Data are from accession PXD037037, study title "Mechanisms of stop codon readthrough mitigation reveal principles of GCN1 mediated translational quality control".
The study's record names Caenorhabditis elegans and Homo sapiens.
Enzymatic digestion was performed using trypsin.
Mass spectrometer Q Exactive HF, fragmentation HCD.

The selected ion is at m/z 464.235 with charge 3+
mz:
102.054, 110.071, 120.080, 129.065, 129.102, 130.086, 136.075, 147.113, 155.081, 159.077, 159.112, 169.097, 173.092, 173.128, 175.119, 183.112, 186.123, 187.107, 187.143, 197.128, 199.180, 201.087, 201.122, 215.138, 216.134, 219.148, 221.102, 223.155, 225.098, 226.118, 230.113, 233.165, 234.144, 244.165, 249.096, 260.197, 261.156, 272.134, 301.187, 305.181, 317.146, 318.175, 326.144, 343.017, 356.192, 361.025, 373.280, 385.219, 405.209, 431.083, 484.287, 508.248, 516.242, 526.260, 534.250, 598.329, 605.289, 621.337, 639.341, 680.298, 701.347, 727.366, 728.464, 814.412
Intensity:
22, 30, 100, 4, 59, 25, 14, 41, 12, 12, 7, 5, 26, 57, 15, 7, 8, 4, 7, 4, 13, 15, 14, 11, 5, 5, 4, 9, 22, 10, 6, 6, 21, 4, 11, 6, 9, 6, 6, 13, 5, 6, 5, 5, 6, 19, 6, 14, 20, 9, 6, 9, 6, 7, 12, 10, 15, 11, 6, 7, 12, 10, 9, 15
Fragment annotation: 102.054 E immonium, 110.071 H immonium, 120.080 F immonium, 129.102 y(1)-H2O+, 130.086 y(1)-NH3+, 147.113 y(1)+, 173.092 int AE-CO, 173.128 a(2)+, 183.112 b(2)-H2O+, 187.143 int TL-CO, 197.128 int TL-H2O, 201.087 int AE, 201.122 b(2)+, 215.138 int TL, 225.098 int SH, 261.156 y(2)+, 318.175 y(3)+, 326.144 int SHT, 405.209 y(4)+, 508.248 b(5)-H2O+, 516.242 y(5)-H2O+, 526.260 b(5)+, 534.250 y(5)+, 605.289 y(6)+, 621.337 b(6)-H2O+, 639.341 b(6)+
Best hit: SLSHTLFAESGNK [almost certain, 99%]
Elemental formula: C60H95N17O21
Explained intensity: 62%
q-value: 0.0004
Termini: one end was not made by the enzyme
Stretches of unproven order: S1-L2, S3-T5